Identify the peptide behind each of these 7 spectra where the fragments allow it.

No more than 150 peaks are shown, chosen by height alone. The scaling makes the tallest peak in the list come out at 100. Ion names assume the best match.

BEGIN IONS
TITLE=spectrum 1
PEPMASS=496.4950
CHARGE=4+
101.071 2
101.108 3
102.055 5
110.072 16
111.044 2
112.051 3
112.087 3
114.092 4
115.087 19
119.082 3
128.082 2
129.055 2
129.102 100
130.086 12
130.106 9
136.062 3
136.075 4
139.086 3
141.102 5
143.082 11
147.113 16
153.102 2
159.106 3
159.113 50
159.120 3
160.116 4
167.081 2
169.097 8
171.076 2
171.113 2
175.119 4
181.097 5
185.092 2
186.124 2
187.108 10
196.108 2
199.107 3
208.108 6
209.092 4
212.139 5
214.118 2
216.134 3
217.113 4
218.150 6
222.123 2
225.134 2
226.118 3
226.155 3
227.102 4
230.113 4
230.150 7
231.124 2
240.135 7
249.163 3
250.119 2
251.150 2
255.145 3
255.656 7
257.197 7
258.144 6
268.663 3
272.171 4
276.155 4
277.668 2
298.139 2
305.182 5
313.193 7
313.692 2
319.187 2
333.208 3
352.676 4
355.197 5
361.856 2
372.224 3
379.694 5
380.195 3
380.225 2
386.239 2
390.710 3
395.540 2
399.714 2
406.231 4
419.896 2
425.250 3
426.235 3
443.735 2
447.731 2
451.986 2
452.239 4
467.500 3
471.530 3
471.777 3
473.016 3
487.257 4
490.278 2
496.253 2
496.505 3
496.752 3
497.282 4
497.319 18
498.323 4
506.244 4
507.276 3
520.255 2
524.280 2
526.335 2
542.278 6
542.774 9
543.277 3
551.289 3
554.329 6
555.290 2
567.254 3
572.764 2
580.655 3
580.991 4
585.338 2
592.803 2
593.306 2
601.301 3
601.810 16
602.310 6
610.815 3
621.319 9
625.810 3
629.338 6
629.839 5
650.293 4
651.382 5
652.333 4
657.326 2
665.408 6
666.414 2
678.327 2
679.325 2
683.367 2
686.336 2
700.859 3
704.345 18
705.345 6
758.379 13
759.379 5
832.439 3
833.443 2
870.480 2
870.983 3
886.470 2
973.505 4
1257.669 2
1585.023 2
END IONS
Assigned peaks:
* 147.113 = y1 +K
* 218.150 = y2 +A
* 305.182 = y3 +S
* 406.231 = y4 +T
* 507.276 = y5 +T
* 621.319 = y6 +N
* 758.379 = y7 +H
* 379.694 = y7 2+
* 886.470 = y8 +K
* 973.505 = y9 +S
* 487.257 = y9 2+
* 551.289 = y10 2+ +Q
* 601.810 = y11 2+ +T
* 652.333 = y12 2+ +T
* 700.859 = y13 2+ +P
* 187.108 = b2 +SV
* 129.102 = y1-H2O
* 130.086 = y1-NH3
* 542.278 = y10-H2O 2+
* 542.774 = y10-NH3 2+
* 592.803 = y11-H2O 2+
* 169.097 = b2-H2O
* 683.367 = b7-H3PO4
* 159.113 = a2
* 101.071 = Q immonium
* 101.108 = K immonium
* 110.072 = H immonium
* 130.106 = y1-H2O isotope
* 160.116 = a2 isotope
* 380.195 = y7 2+ isotope
* 543.277 = y10-NH3 2+ isotope
* 593.306 = y11-H2O 2+ isotope
* 602.310 = y11 2+ isotope
* 759.379 = y7 isotope
Call: SVKTS[+79.9663]PTTQSKHNTTSAK, moderate, 80%; SVKT[+79.9663]SPTTQSKHNTTSAK, very low, 15%
Same sequence; the site is what is uncertain.
Species: Homo sapiens

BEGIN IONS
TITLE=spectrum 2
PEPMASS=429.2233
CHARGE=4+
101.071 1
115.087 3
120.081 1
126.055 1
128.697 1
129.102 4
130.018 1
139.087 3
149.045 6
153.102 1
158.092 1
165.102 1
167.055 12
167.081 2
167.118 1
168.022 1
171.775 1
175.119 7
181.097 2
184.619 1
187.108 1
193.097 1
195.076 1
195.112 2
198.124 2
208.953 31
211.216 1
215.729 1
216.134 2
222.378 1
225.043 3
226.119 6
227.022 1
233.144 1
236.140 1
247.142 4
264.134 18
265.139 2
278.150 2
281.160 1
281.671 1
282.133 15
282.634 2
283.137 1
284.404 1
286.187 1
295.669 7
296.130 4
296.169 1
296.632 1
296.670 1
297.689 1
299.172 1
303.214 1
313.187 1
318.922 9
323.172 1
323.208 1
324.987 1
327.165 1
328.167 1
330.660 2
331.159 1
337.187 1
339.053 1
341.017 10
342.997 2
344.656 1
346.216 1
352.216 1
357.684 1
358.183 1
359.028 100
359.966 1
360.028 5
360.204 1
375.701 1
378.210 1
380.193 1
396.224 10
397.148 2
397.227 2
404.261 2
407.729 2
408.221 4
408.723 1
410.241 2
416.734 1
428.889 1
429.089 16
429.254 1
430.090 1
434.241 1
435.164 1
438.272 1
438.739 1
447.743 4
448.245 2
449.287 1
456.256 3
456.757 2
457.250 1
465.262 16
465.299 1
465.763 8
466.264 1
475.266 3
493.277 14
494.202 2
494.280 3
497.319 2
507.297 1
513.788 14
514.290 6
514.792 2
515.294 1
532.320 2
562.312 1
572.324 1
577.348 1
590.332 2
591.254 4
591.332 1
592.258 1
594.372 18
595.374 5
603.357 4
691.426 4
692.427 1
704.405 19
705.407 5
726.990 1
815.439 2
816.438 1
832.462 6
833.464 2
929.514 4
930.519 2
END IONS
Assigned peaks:
* 175.119 = y1 +R
* 303.214 = y2 +K
* 404.261 = y3 +T
* 532.320 = y4 +Q
* 603.357 = y5 +A
* 704.405 = y6 +T
* 832.462 = y7 +Q
* 416.734 = y7 2+
* 929.514 = y8 +P
* 465.262 = y8 2+
* 513.788 = y9 2+ +P
* 562.312 = y10 2+ +P
* 216.134 = b2 +SK
* 397.148 = b3 +T[+79.9663]
* 494.202 = b4 +P
* 591.254 = b5 +P
* 296.130 = b5 2+
* 344.656 = b6 2+ +P
* 158.092 = y1-NH3
* 286.187 = y2-NH3
* 815.439 = y7-NH3
* 407.729 = y7-H2O 2+
* 408.221 = y7-NH3 2+
* 456.256 = y8-H2O 2+
* 198.124 = b2-H2O
* 299.172 = b3-H3PO4
* 396.224 = b4-H3PO4
* 493.277 = b5-H3PO4
* 247.142 = b5-H3PO4 2+
* 590.332 = b6-H3PO4
* 295.669 = b6-H3PO4 2+
* 323.172 = internal PPQ
* 327.165 = internal PQT
* 101.071 = Q immonium
* 296.169 = b6-H3PO4 2+ isotope
* 296.632 = b5 2+ isotope
* 296.670 = b6-H3PO4 2+ 2nd isotope
* 397.227 = b4-H3PO4 isotope
* 408.723 = y7-NH3 2+ isotope
* 456.757 = y8-H2O 2+ isotope
* 465.763 = y8 2+ isotope
* 466.264 = y8 2+ 2nd isotope
* 494.280 = b5-H3PO4 isotope
* 514.290 = y9 2+ isotope
* 514.792 = y9 2+ 2nd isotope
* 515.294 = y9 2+ 3rd isotope
* 591.332 = b6-H3PO4 isotope
* 592.258 = b5 isotope
* 705.407 = y6 isotope
* 816.438 = y7-NH3 isotope
* 833.464 = y7 isotope
* 930.519 = y8 isotope
Call: SKT[+79.9663]PPPPPQTAQTKR, moderate, 80%; S[+79.9663]KTPPPPPQTAQTKR, very low, 15%
Same sequence; the site is what is uncertain.
Species: Homo sapiens

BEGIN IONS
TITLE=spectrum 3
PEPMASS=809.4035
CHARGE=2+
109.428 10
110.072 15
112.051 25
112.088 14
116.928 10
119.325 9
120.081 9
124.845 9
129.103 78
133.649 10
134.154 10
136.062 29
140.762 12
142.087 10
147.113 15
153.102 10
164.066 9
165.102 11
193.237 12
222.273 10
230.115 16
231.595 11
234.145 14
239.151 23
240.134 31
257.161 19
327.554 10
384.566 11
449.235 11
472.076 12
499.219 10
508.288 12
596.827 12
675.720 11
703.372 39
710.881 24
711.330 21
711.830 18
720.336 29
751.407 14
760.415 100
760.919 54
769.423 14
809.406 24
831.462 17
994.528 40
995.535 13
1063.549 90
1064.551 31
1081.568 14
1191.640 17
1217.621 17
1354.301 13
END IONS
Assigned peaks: no ion series assigned
Call: unknown

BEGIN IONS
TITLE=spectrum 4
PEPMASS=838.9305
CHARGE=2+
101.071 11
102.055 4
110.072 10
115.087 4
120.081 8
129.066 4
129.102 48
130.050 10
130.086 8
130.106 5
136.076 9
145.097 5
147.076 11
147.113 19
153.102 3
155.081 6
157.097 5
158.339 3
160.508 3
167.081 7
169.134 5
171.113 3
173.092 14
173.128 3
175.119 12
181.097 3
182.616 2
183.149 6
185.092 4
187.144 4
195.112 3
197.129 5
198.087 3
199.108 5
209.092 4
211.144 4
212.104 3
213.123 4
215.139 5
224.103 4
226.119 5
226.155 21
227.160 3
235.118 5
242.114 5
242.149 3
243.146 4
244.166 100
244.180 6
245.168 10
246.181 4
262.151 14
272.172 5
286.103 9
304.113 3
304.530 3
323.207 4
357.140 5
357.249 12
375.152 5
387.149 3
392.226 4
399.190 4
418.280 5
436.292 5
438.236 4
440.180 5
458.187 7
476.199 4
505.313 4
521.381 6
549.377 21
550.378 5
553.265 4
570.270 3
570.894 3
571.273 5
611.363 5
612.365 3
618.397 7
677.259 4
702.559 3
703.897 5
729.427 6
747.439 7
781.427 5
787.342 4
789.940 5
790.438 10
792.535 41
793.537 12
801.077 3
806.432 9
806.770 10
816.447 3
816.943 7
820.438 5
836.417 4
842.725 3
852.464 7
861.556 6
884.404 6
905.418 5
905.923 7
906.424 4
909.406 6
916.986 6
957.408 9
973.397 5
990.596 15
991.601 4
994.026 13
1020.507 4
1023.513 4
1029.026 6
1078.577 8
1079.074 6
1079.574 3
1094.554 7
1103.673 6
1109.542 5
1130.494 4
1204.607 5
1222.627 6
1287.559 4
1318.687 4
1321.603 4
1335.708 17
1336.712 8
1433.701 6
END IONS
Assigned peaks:
* 147.113 = y1 +K
* 244.166 = y2 +P
* 357.249 = y3 +I
* 792.535 = y7
* 173.092 = b2 +AT
* 375.152 = b4 +SD
* 476.199 = b5 +T
* 1433.701 = b13
* 129.102 = y1-H2O
* 130.086 = y1-NH3
* 226.155 = y2-H2O
* 861.556 = y8-H3PO4
* 990.596 = y9-H3PO4
* 1103.673 = y10-H3PO4
* 703.897 = y13-H3PO4 2+
* 155.081 = b2-H2O
* 242.114 = b3-H2O
* 357.140 = b4-H2O
* 458.187 = b5-H2O
* 571.273 = b6-H2O
* 787.342 = b8-H3PO4
* 884.404 = b9-H3PO4
* 1109.542 = b11-H3PO4
* 1222.627 = b12-H3PO4
* 1335.708 = b13-H3PO4
* 145.097 = a2
* 789.940 = precursor-H3PO4 2+
* 286.103 = internal TSD-H2O
* 304.113 = internal TSD
* 323.207 = internal PPK
* 436.292 = internal PPKI
* 549.377 = internal PPKII
* 102.055 = E immonium
* 130.106 = y1-H2O isotope
* 227.160 = y2-H2O isotope
* 245.168 = y2 isotope
* 550.378 = internal PPKII isotope
* 793.537 = y7 isotope
* 991.601 = y9-H3PO4 isotope
* 1336.712 = b13-H3PO4 isotope
Call: ATSDTLES[+79.9663]PPKIIPK, very high, 99%
Modified residues: phosphorylation on S8
Chemical formula: C71H122N17O27P
Species: Homo sapiens
Order taken from the database: A1-T2, S3-D4, L6-S8, P9-I12

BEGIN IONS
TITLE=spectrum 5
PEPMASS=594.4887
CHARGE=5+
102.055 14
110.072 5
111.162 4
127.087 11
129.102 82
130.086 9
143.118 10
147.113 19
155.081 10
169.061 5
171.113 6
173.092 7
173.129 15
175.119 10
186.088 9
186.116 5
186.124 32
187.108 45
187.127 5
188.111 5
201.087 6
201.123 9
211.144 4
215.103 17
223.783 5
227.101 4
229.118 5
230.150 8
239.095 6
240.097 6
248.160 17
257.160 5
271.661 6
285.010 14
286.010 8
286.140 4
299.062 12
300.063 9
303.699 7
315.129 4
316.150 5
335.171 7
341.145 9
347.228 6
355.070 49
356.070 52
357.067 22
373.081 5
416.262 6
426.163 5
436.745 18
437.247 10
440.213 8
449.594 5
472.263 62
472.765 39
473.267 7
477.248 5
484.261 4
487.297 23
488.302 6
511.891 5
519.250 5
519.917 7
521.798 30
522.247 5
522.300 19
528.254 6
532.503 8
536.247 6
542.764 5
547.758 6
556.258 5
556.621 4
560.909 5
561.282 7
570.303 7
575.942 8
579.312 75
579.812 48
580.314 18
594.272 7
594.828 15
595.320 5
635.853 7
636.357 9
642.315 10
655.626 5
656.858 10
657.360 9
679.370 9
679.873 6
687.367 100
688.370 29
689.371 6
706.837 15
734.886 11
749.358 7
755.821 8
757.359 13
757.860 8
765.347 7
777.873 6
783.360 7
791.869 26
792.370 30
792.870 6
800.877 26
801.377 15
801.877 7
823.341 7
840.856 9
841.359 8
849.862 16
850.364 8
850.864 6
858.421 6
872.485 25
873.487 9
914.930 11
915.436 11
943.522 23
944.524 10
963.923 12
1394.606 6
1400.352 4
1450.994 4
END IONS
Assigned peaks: no ion series assigned
Call: unassigned

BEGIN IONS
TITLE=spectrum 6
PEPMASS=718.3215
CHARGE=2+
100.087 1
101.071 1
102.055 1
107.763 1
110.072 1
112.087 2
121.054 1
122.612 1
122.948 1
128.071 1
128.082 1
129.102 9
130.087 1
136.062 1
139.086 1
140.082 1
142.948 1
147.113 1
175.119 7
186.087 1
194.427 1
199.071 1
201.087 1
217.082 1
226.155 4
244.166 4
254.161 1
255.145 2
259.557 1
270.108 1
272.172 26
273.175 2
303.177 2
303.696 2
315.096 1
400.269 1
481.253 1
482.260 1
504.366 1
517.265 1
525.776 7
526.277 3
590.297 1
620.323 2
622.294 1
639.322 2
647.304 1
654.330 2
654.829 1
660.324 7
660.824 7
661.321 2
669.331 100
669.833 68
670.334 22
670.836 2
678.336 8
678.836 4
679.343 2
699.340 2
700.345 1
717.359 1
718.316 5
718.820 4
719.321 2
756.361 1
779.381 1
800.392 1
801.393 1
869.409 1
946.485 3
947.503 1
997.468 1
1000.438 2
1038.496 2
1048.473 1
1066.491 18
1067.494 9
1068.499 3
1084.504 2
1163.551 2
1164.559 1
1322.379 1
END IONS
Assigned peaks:
* 175.119 = y1 +R
* 272.172 = y2 +P
* 699.340 = b7
* 756.361 = b8 +G
* 997.468 = b11 +PSG
* 254.161 = y2-H2O
* 255.145 = y2-NH3
* 639.322 = y7-H3PO4
* 482.260 = y10-H3PO4 2+
* 525.776 = y11-H3PO4 2+
* 590.297 = y12-H3PO4 2+
* 270.108 = b3-H2O
* 1066.491 = b12-H3PO4
* 1163.551 = b13-H3PO4
* 669.331 = precursor-H3PO4 2+
* 718.316 = precursor 2+
* 199.071 = internal SE-H2O
* 217.082 = internal SE
* 102.055 = E immonium
* 112.087 = R-NH3 immonium
* 273.175 = y2 isotope
* 526.277 = y11-H3PO4 2+ isotope
* 669.833 = precursor-H3PO4 2+ isotope
* 670.334 = precursor-H3PO4 2+ 2nd isotope
* 670.836 = precursor-H3PO4 2+ 3rd isotope
* 700.345 = b7 isotope
* 718.820 = precursor 2+ isotope
* 719.321 = precursor 2+ 2nd isotope
* 1067.494 = b12-H3PO4 isotope
* 1068.499 = b12-H3PO4 2nd isotope
* 1164.559 = b13-H3PO4 isotope
Call: ASESPARGPSGS[+79.9663]PR, very high, 98%
Modified residues: phosphorylation on S12
Chemical formula: C54H91N20O24P
Species: Homo sapiens
Order taken from the database: A1-R7, P9-G11

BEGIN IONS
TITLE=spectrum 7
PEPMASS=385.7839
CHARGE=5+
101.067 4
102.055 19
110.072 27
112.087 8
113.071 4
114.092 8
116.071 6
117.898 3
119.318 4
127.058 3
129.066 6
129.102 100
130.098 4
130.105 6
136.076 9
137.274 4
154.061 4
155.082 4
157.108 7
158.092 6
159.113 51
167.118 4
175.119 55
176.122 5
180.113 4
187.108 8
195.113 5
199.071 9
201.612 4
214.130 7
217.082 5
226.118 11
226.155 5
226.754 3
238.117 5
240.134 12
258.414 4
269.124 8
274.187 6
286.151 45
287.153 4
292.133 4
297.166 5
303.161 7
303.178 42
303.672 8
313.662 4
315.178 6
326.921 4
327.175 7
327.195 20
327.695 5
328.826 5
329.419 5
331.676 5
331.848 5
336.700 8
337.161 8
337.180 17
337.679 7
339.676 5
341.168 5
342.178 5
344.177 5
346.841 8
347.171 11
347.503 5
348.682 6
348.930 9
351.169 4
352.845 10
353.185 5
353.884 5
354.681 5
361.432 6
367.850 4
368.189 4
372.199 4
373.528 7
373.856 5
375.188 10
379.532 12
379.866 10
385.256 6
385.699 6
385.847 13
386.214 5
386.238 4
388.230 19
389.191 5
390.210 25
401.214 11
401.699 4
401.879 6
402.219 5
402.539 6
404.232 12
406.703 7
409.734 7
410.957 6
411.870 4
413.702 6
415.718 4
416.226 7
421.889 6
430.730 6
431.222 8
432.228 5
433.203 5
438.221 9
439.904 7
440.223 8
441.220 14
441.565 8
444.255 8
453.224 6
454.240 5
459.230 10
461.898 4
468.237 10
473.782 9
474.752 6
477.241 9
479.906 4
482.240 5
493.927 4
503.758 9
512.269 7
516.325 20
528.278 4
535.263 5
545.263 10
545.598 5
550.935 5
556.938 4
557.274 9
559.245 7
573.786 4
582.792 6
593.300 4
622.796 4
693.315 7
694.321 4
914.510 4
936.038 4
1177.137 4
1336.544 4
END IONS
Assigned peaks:
* 175.119 = y1 +R
* 303.178 = y2 +Q
* 390.210 = y3 +S
* 477.241 = y4 +S
* 693.315 = y6 +SE
* 187.108 = b2 +SV
* 157.108 = y1-H2O
* 158.092 = y1-NH3
* 286.151 = y2-NH3
* 372.199 = y3-H2O
* 459.230 = y4-H2O
* 468.237 = b8-H3PO4 2+
* 503.758 = b9-H3PO4 2+
* 159.113 = a2
* 102.055 = E immonium
* 110.072 = H immonium
* 112.087 = R-NH3 immonium
* 176.122 = y1 isotope
* 287.153 = y2-NH3 isotope
* 694.321 = y6 isotope
Call: SVS[+79.9663]KEREHAKSESSQR, moderate, 75%; S[+79.9663]VSKEREHAKSESSQR, very low, 20%
Same sequence; the site is what is uncertain.
Species: Homo sapiens

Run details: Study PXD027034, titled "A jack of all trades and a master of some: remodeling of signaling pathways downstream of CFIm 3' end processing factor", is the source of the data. The sample comes from Homo sapiens. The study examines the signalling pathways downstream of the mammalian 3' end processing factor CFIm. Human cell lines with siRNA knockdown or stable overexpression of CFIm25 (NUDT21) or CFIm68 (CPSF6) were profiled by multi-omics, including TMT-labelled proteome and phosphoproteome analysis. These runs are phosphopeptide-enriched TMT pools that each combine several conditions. Spectra from Q Exactive HF.